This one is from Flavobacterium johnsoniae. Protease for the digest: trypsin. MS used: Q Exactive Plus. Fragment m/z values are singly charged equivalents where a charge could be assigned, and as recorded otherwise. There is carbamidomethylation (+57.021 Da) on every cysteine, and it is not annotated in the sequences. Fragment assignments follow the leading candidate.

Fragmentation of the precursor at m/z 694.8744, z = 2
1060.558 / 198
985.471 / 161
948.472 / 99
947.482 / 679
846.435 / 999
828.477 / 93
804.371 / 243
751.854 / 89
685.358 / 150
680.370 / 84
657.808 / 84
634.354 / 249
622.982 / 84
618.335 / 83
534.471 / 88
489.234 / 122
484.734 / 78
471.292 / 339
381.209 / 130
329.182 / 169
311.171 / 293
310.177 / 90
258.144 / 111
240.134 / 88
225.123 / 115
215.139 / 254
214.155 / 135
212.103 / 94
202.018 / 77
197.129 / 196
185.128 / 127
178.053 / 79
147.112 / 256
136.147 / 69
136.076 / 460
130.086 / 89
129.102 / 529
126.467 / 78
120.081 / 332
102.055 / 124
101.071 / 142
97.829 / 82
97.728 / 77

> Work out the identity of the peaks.
147.11 y1 +K | 471.29 y4 +PNL | 634.35 y5 +Y | 846.44 y7 +PD | 947.48 y8 +T | 1060.56 y9 +I | 258.14 b3 +VGT | 329.18 b4 +A | 130.09 y1-NH3 | 240.13 b3-H2O | 311.17 b4-H2O | 129.10 a2 | 185.13 internal-AI | 197.13 internal-IT-H2O | 212.10 internal-PN | 215.14 internal-IT | 136.08 imm(Y)

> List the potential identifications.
{"VGTAITPDYPNLK": "99%"}

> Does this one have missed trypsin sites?
Missed sites: 0.

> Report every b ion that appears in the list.
b3 and b4.